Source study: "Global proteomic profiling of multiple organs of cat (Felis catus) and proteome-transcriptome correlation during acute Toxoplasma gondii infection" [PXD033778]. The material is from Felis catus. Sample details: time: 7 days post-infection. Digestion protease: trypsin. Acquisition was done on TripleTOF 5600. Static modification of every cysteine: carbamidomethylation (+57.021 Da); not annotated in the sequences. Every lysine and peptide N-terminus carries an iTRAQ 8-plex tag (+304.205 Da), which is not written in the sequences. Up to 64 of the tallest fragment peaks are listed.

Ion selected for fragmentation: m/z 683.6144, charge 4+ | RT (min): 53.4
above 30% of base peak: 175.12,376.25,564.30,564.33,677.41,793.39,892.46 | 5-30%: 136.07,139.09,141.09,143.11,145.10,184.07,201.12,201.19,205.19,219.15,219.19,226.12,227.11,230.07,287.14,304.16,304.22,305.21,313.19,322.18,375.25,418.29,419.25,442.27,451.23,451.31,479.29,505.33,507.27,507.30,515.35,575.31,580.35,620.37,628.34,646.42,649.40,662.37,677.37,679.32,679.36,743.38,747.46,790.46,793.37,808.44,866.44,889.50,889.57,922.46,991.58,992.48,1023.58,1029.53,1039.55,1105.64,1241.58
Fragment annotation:
mz,ion
136.07,immonium Y
175.12,y1
305.21,cleaved tag
419.25,y3
505.33,b2
620.37,b3
662.37,y6
679.36,precursor-NH3^4
790.46,b5
866.44,y8
1029.53,y9
Proposed peptide: TVDIGVVTAEDALNYGFSGVMLR (90%)
Precursor mass error: +2.9 ppm
Share of listed intensity explained: 17%
Backbone bonds with an ion: 8 of 22
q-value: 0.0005
Source protein: NADH dehydrogenase [ubiquinone] iron-sulfur protein 2, mitochondrial (NDUFS2, A0ABI7XYQ6)
Location: 339-361
Protein's organism: Felis catus
Measured neutral mass: 2730.428 Da